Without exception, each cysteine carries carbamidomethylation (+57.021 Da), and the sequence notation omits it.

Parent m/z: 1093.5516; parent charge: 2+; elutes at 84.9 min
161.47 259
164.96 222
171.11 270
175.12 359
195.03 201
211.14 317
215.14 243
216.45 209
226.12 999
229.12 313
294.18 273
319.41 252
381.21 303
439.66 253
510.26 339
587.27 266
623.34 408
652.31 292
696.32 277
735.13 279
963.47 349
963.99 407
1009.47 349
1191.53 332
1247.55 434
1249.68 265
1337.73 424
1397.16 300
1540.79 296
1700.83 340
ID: LFPQCGFSNTAVQILESFK - 90%
Molecular formula: C100H152N24O29S
Calculated monoisotopic mass: 2185.0878 Da
Error: +0.4 ppm
Matched intensity: 26%
Cleavages seen: 8 of 18
Precursor neutral mass: 2185.089 Da
Residues whose order the peaks leave open: L1-F2, P3-Q4, G6-S8, N9-I14, F18-K19
Fragment assignments:
294.18: y2
381.21: y3
510.26: y4
623.34: y5
963.47: y17(2+)
1249.68: y11
1540.79: y14
1700.83: y15

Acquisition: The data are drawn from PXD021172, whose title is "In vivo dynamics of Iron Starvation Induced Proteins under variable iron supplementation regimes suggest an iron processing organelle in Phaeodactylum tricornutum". Sample: Phaeodactylum tricornutum. Protease used: trypsin. The instrument used was Q Exactive Plus.